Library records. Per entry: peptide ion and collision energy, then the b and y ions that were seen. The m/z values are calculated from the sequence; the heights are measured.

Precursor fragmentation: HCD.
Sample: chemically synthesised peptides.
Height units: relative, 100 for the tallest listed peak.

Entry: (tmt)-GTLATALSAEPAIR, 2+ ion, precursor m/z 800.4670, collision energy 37
175.119	41	y1
287.192	14	b1
288.203	4	y2
359.240	2	y3
388.239	29	b2
456.293	100	y4
501.323	27	b3
572.361	29	b4
585.336	4	y5
656.373	5	y6
657.375	2	y13++
673.408	21	b5
743.405	11	y7
744.445	31	b6
856.489	8	y8
857.529	17	b7
927.526	10	y9
944.561	10	b8
1015.599	5	b9
1028.573	12	y10
1099.611	12	y11
1144.641	18	b10
1212.695	5	y12
1312.731	2	b12
1313.742	3	y13
1425.815	2	b13

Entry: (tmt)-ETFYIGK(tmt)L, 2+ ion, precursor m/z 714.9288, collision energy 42
359.213	97	b1
460.260	81	b2
489.360	19	y2
546.381	100	y3
607.329	99	b3
649.381	7	b7++
659.465	38	y4
770.392	92	b4
822.529	26	y5
883.476	28	b5
940.498	11	b6
969.597	10	y6
1070.645	12	y7

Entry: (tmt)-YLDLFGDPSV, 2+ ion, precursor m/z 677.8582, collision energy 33
118.086	1	y1
205.118	13	y2
302.171	82	y3
393.234	9	b1
417.198	3	y4
506.318	7	b2
621.345	38	b3
734.429	44	b4
881.497	18	b5
938.518	12	b6
1053.545	100	b7

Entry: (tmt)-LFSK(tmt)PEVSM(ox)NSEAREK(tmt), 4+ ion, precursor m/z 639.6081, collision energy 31
343.254	16	b1
366.732	100	y4++
376.276	12	y1
467.810	48	b4++
490.323	4	b2
505.318	12	y2
580.858	24	b6++
630.392	12	b7++
673.908	8	b8++
684.371	4	b14+++
689.370	4	y14+++
698.359	8	y10++
738.393	16	y15+++
804.447	4	b10++
811.406	20	y12++
912.484	20	b12++

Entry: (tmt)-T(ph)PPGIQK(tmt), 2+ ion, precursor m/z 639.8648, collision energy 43
376.276	82	y1
386.250	14	y5++
411.184	43	b1
434.776	28	y6++
504.334	47	y2
617.418	14	y3
674.440	28	y4
771.493	100	y5
868.545	74	y6

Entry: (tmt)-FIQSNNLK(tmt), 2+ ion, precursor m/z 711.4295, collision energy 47
376.276	40	y1
377.239	100	b1
489.360	13	y2
490.323	32	b2
603.403	6	y3
618.381	16	b3
705.413	6	b4
717.446	3	y4
804.478	7	y5
819.456	7	b5
932.536	2	y6
933.499	5	b6
1045.620	1	y7

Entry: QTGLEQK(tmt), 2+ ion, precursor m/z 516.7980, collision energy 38
230.114	21	b2
376.276	100	y1
504.334	83	y2
633.377	80	y3
803.482	53	y5

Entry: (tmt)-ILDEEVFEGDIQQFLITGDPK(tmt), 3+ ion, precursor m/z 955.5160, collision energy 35
343.254	5	b1
376.276	15	y1
456.338	3	b2
473.328	100	y2
571.365	6	b3
588.355	4	y3
645.377	13	y4
700.408	6	b4
746.425	14	y5
829.450	16	b5
859.509	9	y6
928.519	34	b6
972.593	7	y7
1075.587	13	b7
1119.661	3	y8
1204.630	10	b8
1261.651	3	b9
1376.678	25	b10
1489.762	10	b11
1617.821	3	b12